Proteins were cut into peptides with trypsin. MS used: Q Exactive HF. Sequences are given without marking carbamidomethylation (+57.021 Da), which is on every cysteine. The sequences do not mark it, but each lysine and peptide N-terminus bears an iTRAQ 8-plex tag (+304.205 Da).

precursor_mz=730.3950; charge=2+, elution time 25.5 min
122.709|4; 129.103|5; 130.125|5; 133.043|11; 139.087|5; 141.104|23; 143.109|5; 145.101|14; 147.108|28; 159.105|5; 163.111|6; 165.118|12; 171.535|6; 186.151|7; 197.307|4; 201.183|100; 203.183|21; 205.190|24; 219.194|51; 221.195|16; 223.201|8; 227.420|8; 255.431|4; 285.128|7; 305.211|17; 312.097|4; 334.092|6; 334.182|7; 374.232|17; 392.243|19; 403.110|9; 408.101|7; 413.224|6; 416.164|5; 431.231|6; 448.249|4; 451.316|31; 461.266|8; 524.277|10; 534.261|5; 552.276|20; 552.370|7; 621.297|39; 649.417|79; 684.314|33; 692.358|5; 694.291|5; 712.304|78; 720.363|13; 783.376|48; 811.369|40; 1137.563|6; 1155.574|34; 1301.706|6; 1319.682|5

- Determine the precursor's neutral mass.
  Neutral mass = 2 × (m/z − 1.00728) = 1458.775 Da.

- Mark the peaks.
  - 451.316: y1
- 552.370: y2
- 649.417: y3
- 392.243: b1
- 552.276: b2
- 712.304: b3
- 811.369: b4
- 534.261: b2-H2O
- 694.291: b3-H2O
- 524.277: a2
- 684.314: a3
- 783.376: a4
- 133.043: imm. C(cam)
- 305.211: intact tag

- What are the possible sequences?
  SCCVPTK
Est. probability: 0.99

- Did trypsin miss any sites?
  The peptide contains none.

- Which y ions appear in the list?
  y1, y2 and y3.

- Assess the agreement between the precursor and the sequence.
  Theory gives m/z 730.3965; the error is then -2.0 ppm.

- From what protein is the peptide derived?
  Inhibin beta A chain (A0A8C2N7M2), residues 473 to 479; the same sequence is also encoded elsewhere (other genes: 3).